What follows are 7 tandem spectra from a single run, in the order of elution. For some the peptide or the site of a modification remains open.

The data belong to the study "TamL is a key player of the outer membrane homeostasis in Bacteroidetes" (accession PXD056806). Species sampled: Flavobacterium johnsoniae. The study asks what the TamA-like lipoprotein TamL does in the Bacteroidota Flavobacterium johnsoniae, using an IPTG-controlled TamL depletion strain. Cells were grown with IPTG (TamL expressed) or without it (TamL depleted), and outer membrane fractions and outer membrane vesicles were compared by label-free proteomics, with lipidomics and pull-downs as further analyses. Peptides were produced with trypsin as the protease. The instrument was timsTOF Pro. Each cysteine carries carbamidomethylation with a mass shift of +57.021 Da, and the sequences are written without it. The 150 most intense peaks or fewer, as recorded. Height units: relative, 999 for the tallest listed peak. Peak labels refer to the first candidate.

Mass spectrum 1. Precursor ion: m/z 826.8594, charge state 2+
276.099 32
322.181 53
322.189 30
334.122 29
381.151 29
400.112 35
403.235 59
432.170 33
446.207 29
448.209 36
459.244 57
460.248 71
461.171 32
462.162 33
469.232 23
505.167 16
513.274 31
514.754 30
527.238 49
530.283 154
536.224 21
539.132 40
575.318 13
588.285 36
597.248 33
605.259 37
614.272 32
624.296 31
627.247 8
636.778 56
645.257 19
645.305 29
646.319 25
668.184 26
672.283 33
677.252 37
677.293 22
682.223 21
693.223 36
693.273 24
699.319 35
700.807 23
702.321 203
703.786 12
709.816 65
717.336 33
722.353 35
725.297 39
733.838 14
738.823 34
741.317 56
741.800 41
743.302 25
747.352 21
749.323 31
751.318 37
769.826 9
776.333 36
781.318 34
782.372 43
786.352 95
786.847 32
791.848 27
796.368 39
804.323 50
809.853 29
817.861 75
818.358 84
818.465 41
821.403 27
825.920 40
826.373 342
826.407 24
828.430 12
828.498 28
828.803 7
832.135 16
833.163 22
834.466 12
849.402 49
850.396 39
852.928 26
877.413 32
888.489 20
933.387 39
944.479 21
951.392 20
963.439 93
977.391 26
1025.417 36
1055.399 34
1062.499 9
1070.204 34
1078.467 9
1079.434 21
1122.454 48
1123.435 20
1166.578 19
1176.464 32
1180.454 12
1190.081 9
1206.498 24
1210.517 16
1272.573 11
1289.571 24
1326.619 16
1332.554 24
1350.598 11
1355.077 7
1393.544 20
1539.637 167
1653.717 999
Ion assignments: y2 +FR (322.189); y3 +H (459.244); y4 +A (530.283); y5 +D (645.305); y6 +G (702.321); y7 +F (849.402); y8 +N (963.439); y9 +N[+0.9840] (1078.467); y12²⁺ +QM[+15.9949]E (741.800); y13 +G (1539.637); b4 (446.207); b7 +EN[+0.9840]N (804.323); b8 +F (951.392); b10 +GD (1123.435); b8-H2O (933.387); b11-H2O (1176.464); precursor-H2O²⁺ (817.861); precursor-NH3²⁺ (818.358); int GDAH (381.151); int GQM[+15.9949]E (462.162)
Assignment: IGQM[+15.9949]EN[+0.9840]NFGDAHFR (prob. 65%) or IGQ[+0.9840]M[+15.9949]ENNFGDAHFR (prob. 25%)

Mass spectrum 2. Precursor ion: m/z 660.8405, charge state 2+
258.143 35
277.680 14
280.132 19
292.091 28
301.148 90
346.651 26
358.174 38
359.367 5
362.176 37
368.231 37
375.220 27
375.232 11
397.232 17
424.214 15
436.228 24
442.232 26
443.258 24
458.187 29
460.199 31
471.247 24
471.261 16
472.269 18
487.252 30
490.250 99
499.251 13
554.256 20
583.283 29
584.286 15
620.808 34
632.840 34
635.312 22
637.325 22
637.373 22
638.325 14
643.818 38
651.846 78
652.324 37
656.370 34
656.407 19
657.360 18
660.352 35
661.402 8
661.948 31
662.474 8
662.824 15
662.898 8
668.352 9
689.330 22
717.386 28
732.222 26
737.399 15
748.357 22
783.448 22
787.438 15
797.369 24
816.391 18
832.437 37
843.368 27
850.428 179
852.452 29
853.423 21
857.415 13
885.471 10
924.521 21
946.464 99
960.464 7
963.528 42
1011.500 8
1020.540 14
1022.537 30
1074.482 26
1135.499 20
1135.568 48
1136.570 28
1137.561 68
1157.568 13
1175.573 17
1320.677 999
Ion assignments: y3 +VQ[+0.9840]K (375.220); y4 +D (490.250); y5 +F (637.325); y7 +NV (850.428); y8 +I (963.528); y9 +G (1020.540); y10 +D (1135.568); b3 +GKD (301.148); b4 +G (358.174); b5 +I (471.261); b9 (946.464); y2-H2O (258.143); y7-H2O (832.437); b11-NH3 (1157.568); precursor-H2O²⁺ (651.846); precursor-NH3²⁺ (652.324); precursor (1320.677); y5 M+1 (638.325); y10 M+1 (1136.570)
Assignment: GKDGINVFDVQ[+0.9840]K (prob. 98%)
Modified residues: deamidation on Q11 | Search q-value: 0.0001 | Order taken from the database: G1-K2, N6-V7, V10-K12

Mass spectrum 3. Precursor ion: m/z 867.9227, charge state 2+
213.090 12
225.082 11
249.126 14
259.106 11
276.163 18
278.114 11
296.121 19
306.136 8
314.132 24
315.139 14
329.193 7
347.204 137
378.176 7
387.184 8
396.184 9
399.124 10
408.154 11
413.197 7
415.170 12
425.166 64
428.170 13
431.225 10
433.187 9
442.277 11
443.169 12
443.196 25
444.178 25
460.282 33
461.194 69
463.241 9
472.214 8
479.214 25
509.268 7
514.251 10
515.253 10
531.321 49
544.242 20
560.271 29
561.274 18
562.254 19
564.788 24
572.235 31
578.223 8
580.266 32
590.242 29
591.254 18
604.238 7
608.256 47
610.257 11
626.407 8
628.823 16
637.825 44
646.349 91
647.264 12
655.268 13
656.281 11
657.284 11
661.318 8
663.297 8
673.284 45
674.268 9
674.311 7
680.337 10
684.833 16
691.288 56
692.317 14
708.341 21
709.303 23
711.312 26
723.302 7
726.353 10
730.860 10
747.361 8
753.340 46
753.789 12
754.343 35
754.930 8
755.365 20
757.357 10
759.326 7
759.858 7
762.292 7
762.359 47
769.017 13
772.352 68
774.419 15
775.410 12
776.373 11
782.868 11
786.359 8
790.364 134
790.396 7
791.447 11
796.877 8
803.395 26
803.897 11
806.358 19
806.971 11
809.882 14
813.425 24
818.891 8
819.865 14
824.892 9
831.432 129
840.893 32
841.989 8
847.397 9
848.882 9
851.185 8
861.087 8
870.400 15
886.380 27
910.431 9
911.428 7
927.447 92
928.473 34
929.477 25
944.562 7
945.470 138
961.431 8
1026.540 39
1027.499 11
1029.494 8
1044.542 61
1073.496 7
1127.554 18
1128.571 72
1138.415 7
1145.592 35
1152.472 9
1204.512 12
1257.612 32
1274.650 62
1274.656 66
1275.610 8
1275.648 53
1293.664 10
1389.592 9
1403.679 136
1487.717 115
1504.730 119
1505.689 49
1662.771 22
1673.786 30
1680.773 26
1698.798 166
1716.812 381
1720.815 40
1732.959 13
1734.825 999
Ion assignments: y2 +TR (276.163); y3 +A (347.204); y4 +L (460.282); y5 +A (531.321); y6 +D (646.349); y7 +Q (774.419); y8 +G (831.432); y9 +N (945.470); y10 +V (1044.542); y12 +FT[-18.0106] (1274.650); y12²⁺ (637.825); y13 +E (1403.679); y14 +T (1504.730); y15²⁺ +T (803.395); b4 (461.194); b5 +F (608.256); b6 +T[-18.0106] (691.288); b7 +V (790.364); b9 +NG (961.431); b11 +QD (1204.512); y3-H2O (329.193); y4-H2O (442.277); y8-H2O (813.425); y9-H2O (927.447); y10-H2O (1026.540); y10-NH3 (1027.499); y10-NH3²⁺ (514.251); y12-NH3 (1257.612); y12-H2O²⁺ (628.823); y14-NH3 (1487.717); b2-H2O (213.090); b3-H2O (314.132); b4-H2O (443.169); b5-H2O (590.242); b6-H2O (673.284); b7-H2O (772.352); b8-H2O (886.380); a6 (663.297); precursor (1734.825); int TTEF (479.214); y15²⁺ M+1 (803.897); y12 M+1 (1275.648)
Assignment: ETTEFT[-18.0106]VNGQDALATR (prob. 35%) or ETT[-18.0106]EFTVNGQDALATR (prob. 15%) or ETTE[-18.0106]FTVNGQDALATR (prob. 10%)

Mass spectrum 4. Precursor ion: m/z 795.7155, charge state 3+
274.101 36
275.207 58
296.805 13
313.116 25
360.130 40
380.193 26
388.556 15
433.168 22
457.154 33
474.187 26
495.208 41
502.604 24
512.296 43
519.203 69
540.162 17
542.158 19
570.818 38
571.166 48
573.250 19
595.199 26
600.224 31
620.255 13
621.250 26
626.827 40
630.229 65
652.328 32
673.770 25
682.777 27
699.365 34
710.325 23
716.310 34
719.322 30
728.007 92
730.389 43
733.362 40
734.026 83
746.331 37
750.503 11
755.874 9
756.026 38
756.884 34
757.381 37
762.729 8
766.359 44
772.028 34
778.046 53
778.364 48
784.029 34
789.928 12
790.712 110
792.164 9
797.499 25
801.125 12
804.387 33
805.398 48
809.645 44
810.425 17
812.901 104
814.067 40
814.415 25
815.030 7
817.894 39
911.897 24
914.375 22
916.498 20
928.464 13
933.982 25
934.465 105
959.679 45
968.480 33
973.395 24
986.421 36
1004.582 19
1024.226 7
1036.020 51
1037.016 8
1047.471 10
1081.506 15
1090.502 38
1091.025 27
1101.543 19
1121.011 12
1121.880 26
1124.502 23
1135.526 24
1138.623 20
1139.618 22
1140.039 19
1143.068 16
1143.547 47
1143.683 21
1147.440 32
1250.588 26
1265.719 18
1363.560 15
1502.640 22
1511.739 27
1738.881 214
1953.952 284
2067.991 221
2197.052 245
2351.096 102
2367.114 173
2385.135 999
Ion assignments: y2 +KK (275.207); y6 (810.425); y12²⁺ (755.874); y13²⁺ +N (812.901); y15²⁺ +EL (933.982); y16 +S (1953.952); y18 +QN[+0.9840] (2197.052); b5 (519.203); b12 (1363.560); y8-H2O (1004.582); y13-NH3²⁺ (804.387); y16-H2O²⁺ (968.480); y18-NH3²⁺ (1090.502); b6-H2O (630.229); b18-NH3²⁺ (1047.471); precursor (2385.135)
Assignment: TSQN[+0.9840]SELNNMQDLVEDYKKK (prob. 25%) or TSQ[+0.9840]NSELNNMQDLVEDYKKK (prob. 20%)

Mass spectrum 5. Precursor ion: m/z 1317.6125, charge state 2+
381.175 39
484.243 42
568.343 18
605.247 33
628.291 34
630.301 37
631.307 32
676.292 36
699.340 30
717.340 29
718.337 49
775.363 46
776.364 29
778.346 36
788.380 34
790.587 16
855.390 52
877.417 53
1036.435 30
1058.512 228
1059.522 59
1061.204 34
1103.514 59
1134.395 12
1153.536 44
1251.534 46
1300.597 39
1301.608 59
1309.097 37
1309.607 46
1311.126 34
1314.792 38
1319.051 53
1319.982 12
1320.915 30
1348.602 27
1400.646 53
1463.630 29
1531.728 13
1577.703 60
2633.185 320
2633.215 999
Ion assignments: y7 (775.363); y10 +PSV (1058.512); y13 +NN[+0.9840]I (1400.646); y14 +M (1531.728); b7 (630.301); b8 +S (717.340); b9 +A (788.380); b12 +SDI (1103.514); b14 +MN (1348.602); b15 +N[+0.9840] (1463.630); b5-H2O (484.243); b8-H2O (699.340); precursor-NH3²⁺ (1309.097); y7 M+1 (776.364); y10 M+1 (1059.522); precursor-NH3²⁺ M+1 (1309.607)
Assignment: DLTTAGASASDIMNN[+0.9840]IPSVNVDQDGK (prob. 85%)
Modified residues: deamidation on N15 | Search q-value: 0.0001 | Order taken from the database: D1-A7, S10-I12, P17-V19, N20-K26

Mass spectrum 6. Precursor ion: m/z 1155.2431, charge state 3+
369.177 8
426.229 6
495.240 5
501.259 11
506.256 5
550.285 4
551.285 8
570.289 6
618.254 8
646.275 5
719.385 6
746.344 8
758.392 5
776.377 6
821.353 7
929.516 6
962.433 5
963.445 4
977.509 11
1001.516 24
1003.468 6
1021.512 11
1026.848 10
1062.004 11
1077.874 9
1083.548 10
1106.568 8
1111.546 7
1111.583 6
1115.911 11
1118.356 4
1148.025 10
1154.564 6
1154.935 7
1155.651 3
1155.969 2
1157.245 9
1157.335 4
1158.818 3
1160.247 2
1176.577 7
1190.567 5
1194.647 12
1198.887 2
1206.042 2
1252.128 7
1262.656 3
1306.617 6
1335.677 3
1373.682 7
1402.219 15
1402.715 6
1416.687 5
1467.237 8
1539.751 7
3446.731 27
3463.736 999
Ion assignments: y6 (719.385); y9 +PNA (1001.516); y9²⁺ (501.259); b11 (1190.567); b20²⁺ (1062.004); b21²⁺ +V (1111.546); y10-H2O (1111.583); b4-H2O (369.177); b7-NH3 (746.344); b19-H2O²⁺ (1003.468); precursor (3463.736)
Assignment: TN[+0.9840]GIFQTQADIDNYKNAAGVVIQPNAKPGDFR (prob. 15%) or TNGIFQTQADIDNYKN[+0.9840]AAGVVIQPNAKPGDFR (prob. 15%) or TNGIFQTQADIDN[+0.9840]YKNAAGVVIQPNAKPGDFR (prob. 15%) or TNGIFQTQ[+0.9840]ADIDNYKNAAGVVIQPNAKPGDFR (prob. 10%)

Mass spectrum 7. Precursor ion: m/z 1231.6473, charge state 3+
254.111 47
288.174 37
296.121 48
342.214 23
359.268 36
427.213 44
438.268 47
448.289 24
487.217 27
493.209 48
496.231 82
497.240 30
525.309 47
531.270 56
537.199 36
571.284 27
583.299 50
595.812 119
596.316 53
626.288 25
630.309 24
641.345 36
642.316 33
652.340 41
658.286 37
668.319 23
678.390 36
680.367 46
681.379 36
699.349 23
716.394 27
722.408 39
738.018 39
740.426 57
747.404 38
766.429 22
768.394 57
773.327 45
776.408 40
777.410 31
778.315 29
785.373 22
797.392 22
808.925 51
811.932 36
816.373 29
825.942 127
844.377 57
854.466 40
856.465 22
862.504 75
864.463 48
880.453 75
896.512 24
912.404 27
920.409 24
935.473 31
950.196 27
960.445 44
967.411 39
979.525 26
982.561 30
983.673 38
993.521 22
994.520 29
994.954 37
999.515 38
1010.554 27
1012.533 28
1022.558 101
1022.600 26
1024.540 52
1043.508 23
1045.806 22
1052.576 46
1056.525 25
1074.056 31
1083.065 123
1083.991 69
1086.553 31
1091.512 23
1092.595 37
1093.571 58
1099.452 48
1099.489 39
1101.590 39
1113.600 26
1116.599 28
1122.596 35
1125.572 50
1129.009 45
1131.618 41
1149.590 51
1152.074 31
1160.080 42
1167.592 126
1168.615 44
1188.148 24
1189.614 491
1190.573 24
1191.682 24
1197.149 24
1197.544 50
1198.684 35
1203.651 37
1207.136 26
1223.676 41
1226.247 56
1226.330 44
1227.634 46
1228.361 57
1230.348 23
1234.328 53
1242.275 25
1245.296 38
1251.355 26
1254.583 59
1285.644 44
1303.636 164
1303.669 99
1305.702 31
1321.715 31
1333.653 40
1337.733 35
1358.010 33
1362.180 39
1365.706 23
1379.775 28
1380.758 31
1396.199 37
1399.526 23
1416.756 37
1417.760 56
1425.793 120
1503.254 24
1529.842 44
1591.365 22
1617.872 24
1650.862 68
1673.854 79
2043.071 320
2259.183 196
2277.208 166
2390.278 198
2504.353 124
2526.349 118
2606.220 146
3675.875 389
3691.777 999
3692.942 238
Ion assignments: y3 +VLK (359.268); y6 +TMS (678.390); y8 +IA (862.504); y11 +PN[+0.9840]D (1189.614); y12 +N (1303.669); y12²⁺ (652.340); y13 +I (1416.756); y14 +L (1529.842); y15²⁺ +S (808.925); y19 (2043.071); y23²⁺ (1207.136); y24 +L (2526.349); b7 (571.284); b10 +SDA (844.377); b13 +PLI (1167.592); b15 +LV (1379.775); b18 +DGV (1650.862); b24 (2277.208); b25 +I (2390.278); b26 +N (2504.353); y12-H2O (1285.644); y16-H2O²⁺ (856.465); b13-H2O (1149.590); b24-H2O (2259.183); precursor (3692.942); y13 M+1 (1417.760)
Assignment: GAGTINGSDAPLILVDGVPTDLSLINPN[+0.9840]DIATMSVLK (prob. 50%)